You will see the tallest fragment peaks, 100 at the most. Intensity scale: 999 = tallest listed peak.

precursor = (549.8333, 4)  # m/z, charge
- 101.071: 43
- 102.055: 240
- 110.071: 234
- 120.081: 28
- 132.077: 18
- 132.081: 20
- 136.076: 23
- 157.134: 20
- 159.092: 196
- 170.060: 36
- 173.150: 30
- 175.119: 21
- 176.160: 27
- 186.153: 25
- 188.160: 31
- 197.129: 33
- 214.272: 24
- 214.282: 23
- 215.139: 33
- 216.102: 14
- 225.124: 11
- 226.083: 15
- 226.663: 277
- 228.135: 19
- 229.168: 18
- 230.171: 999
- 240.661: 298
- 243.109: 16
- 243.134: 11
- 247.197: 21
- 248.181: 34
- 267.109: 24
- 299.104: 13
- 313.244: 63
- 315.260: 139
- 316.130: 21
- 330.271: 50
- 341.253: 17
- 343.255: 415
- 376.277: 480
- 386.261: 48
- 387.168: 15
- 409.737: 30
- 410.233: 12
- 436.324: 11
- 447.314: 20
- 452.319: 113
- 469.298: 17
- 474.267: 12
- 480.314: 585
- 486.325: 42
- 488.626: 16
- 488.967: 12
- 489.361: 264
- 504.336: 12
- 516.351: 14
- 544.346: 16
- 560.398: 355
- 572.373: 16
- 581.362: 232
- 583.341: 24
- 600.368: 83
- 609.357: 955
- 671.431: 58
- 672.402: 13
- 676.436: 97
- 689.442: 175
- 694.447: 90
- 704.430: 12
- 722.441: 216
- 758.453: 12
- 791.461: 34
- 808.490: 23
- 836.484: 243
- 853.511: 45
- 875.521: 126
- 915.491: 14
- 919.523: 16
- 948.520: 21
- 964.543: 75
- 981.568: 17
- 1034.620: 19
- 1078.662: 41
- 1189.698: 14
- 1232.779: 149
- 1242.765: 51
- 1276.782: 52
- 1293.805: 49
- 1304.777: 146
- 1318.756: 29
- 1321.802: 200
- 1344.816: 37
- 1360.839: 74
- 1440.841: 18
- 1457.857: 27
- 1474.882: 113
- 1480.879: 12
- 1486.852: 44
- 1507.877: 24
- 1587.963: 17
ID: (+229.16)-LHELNQK(+229.16)WEALK(+229.16)
Estimated probability: 0.99
PTMs: a TMT 6/10/11-plex tag on the N-terminus, a TMT 6/10/11-plex tag on K7 and a TMT 6/10/11-plex tag on K12
Elemental formula: C93[13C]12H169N22[15N]3O25
Calculated monoisotopic mass: 2195.3035 Da
Precursor mass error: +0.3 ppm
Backbone bonds with an ion: 11 of 11
Residues whose order the peaks leave open: none
Labelled peaks: 101.071: Imm-Q, 102.055: Imm-E, 110.071: Imm-H, 159.092: Imm-W, 215.139: EL-CO internal, 225.124: EL-H2O internal, 228.135: LN internal, 230.171: tag ion, 240.661: b2^2, 243.109: NQ internal, 243.134: EL internal, 267.109: HE internal, 315.260: a1, 316.130: WE internal, 343.255: b1, 376.277: y1, 387.168: WEA internal, 409.737: b5-H2O^2, 410.233: b5-NH3^2, 452.319: a2, 474.267: b6-NH3^2, 480.314: b2, 486.325: QK(+229.16) internal, 489.361: y2, 516.351: K(+229.16)W-CO internal, 544.346: K(+229.16)W internal, 560.398: y3, 581.362: a3, 600.368: NQK(+229.16) internal, 609.357: b3, 671.431: y4-H2O, 672.402: QK(+229.16)W internal, 689.442: y4, 694.447: a4, 704.430: b4-H2O, 722.441: b4, 808.490: a5, 836.484: b5, 875.521: y5, 964.543: b6, 1232.779: y6, 1293.805: a7, 1304.777: b7-NH3, 1321.802: b7, 1360.839: y7, 1457.857: y8-NH3, 1474.882: y8, 1507.877: b8, 1587.963: y9

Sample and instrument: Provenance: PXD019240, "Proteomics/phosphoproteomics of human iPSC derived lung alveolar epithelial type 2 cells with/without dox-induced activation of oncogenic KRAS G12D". In terms of species, the sample is from Homo sapiens. Recorded for this sample: strain: iPSC line with NKX2-1 GFP and SFTPC tdTomato reporters; material: iPSC-derived alveolar epithelial type 2 cells; genotype: doxycycline-inducible KRAS G12D in AAVS1; extract: whole proteome; tmt mix: doxycycline vs vehicle. Enzyme used for proteolysis: trypsin. Mass spectrometer: Q Exactive HF-X. The software merged each recognised isotope cluster into one peak at charge 1.